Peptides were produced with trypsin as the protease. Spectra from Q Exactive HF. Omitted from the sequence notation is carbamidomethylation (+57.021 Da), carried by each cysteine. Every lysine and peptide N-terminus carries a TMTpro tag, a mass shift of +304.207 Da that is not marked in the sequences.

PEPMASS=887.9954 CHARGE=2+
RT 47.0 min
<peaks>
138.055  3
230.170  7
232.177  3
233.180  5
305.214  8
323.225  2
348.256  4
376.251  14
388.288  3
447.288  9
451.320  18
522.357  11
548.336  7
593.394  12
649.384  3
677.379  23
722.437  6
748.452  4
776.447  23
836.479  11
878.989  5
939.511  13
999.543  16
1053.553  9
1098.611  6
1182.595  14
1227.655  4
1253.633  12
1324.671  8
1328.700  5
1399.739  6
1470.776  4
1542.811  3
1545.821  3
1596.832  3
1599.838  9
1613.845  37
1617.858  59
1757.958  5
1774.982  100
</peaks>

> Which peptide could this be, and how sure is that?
{"AATEVYNEAAK": "99%"}

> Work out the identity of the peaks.
305.214 (intact tag), 348.256 (a1+), 376.251 (b1+), 447.288 (b2+), 451.320 (y1+), 522.357 (y2+), 548.336 (b3+), 593.394 (y3+), 649.384 (a4+), 677.379 (b4+), 722.437 (y4+), 748.452 (a5+), 776.447 (b5+), 836.479 (y5+), 878.989 (prec-H2O++), 939.511 (b6+), 999.543 (y6+), 1053.553 (b7+), 1098.611 (y7+), 1182.595 (b8+), 1227.655 (y8+), 1253.633 (b9+), 1324.671 (b10+), 1328.700 (y9+), 1399.739 (y10+), 1774.982 (prec+)

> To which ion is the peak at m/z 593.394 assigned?
The peak at m/z 593.394 is assigned to y3+, which represents the last 3 residues (AAK), charge 1+.

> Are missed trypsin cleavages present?
Zero.